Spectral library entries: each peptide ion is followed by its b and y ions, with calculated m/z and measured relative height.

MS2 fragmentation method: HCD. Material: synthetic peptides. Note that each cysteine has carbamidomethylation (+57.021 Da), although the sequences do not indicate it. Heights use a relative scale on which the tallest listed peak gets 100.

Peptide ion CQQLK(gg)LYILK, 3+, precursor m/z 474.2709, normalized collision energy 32
(147.113; 55) y(1)
(260.197; 84) y(2)
(289.096; 48) b(2)
(373.281; 38) y(3)
(417.155; 86) b(3)
(446.287; 8) y(6)^2
(530.239; 55) b(4)
(536.344; 86) y(4)
(649.428; 100) y(5)
(772.377; 10) b(5)
(885.461; 4) b(6)
(891.566; 9) y(6)
(1048.524; 7) b(7)

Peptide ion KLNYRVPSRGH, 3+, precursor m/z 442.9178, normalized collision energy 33
(156.077; 19) y(1)
(213.098; 2) y(2)
(242.186; 1) b(2)
(277.146; 2) y(5)^2
(338.200; 2) b(5)^2
(456.231; 1) y(4)
(486.262; 8) y(8)^2
(543.284; 59) y(9)^2
(553.284; 13) y(5)
(599.826; 100) y(10)^2
(652.353; 3) y(6)

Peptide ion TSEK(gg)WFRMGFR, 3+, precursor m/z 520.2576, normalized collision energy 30
(175.119; 6) y(1)
(189.087; 17) b(2)
(333.679; 7) y(5)^2
(379.209; 3) y(3)
(407.213; 14) y(6)^2
(500.253; 36) y(7)^2
(510.249; 4) y(4)
(621.322; 43) y(8)^2
(685.843; 100) y(9)^2
(729.359; 87) y(10)^2
(746.347; 2) b(5)

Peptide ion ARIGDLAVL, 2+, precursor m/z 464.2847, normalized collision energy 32
(132.102; 19) y(1)
(231.170; 10) y(2)
(313.685; 1) b(6)^2
(349.203; 2) b(7)^2
(513.278; 19) b(5)
(626.362; 25) b(6)
(697.399; 100) b(7)
(796.468; 22) b(8)

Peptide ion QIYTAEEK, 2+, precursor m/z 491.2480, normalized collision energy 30
(147.113; 9) y(1)
(242.150; 38) b(2)
(276.155; 12) y(2)
(289.145; 2) y(5)^2
(405.198; 8) y(3)
(476.235; 14) y(4)
(577.283; 20) y(5)
(740.346; 100) y(6)

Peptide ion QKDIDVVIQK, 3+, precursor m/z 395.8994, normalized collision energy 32
(147.113; 37) y(1)
(194.631; 2) y(3)^2
(244.166; 7) y(4)^2
(257.161; 59) b(2)
(275.171; 61) y(2)
(300.653; 3) b(5)^2
(372.188; 22) b(3)
(388.255; 100) y(3)
(485.272; 4) b(4)
(487.324; 71) y(4)
(529.316; 4) y(9)^2
(586.392; 13) y(5)
(600.299; 28) b(5)
(699.367; 11) b(6)
(701.419; 8) y(6)
(798.436; 2) b(7)

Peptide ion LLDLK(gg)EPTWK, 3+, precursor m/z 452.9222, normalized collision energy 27
(147.113; 34) y(1)
(227.175; 52) b(2)
(266.150; 28) y(4)^2
(333.192; 21) y(2)
(342.202; 22) b(3)
(434.240; 25) y(3)
(451.740; 22) y(6)^2
(508.282; 40) y(7)^2
(531.293; 100) y(4)
(565.796; 37) y(8)^2
(622.338; 39) y(9)^2
(660.335; 42) y(5)
(902.473; 26) y(6)

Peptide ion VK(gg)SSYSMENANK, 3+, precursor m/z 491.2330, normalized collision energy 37
(147.113; 39) y(1)
(261.156; 75) y(2)
(332.193; 40) y(3)
(342.214; 23) b(2)
(429.246; 11) b(3)
(446.236; 75) y(4)
(516.278; 20) b(4)
(575.278; 100) y(5)
(679.341; 21) b(5)
(706.319; 64) y(6)
(766.373; 23) b(6)
(793.351; 33) y(7)

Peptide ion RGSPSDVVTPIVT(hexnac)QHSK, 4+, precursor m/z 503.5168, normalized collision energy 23
(234.145; 1) y(2)
(243.127; 2) b(5)^2
(300.640; 4) b(6)^2
(301.162; 8) b(3)
(350.175; 17) b(7)^2
(371.536; 4) y(8)^3
(399.709; 14) b(8)^2
(405.219; 3) y(9)^3
(450.233; 25) b(9)^2
(485.247; 10) b(5)
(499.262; 4) y(4)
(556.801; 43) y(8)^2
(600.274; 100) b(6)
(607.325; 37) y(9)^2
(656.859; 19) y(10)^2
(699.342; 64) b(7)
(706.393; 3) y(11)^2
(763.907; 2) y(12)^2
(798.410; 21) b(8)
(803.389; 3) y(5)
(899.458; 7) b(9)
(902.458; 2) y(6)
(1015.542; 1) y(7)
(1112.595; 5) y(8)

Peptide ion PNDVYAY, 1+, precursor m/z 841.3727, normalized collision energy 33
(212.103; 13) b(2)
(253.118; 2) y(2)
(327.130; 100) b(3)
(426.198; 31) b(4)
(589.262; 6) b(5)
(660.299; 3) b(6)

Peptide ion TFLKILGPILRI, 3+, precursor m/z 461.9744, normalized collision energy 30
(132.102; 7) y(1)
(249.123; 36) b(2)
(288.203; 15) y(2)
(306.216; 56) y(5)^2
(334.726; 5) y(6)^2
(362.207; 8) b(3)
(401.287; 57) y(3)
(511.858; 31) y(9)^2
(514.371; 41) y(4)
(568.400; 38) y(10)^2
(603.386; 16) b(5)
(611.424; 51) y(5)
(641.934; 7) y(11)^2
(668.445; 100) y(6)
(773.492; 15) b(7)
(781.529; 67) y(7)
(894.614; 59) y(8)

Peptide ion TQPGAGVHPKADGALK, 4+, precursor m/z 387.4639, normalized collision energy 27
(147.113; 20) y(1)
(230.114; 37) b(2)
(260.197; 6) y(2)
(331.234; 1) y(3)
(364.877; 1) y(11)^3
(387.200; 12) b(12)^3
(388.255; 9) y(4)
(388.556; 2) y(12)^3
(400.237; 36) y(8)^2
(407.563; 2) y(13)^3
(423.217; 2) b(9)^2
(439.914; 100) y(14)^3
(468.767; 11) y(9)^2
(503.282; 2) y(5)
(518.301; 1) y(10)^2
(546.812; 14) y(11)^2
(574.320; 12) y(6)
(582.330; 17) y(12)^2
(610.841; 79) y(13)^2
(702.414; 7) y(7)
(799.467; 23) y(8)
(936.526; 3) y(9)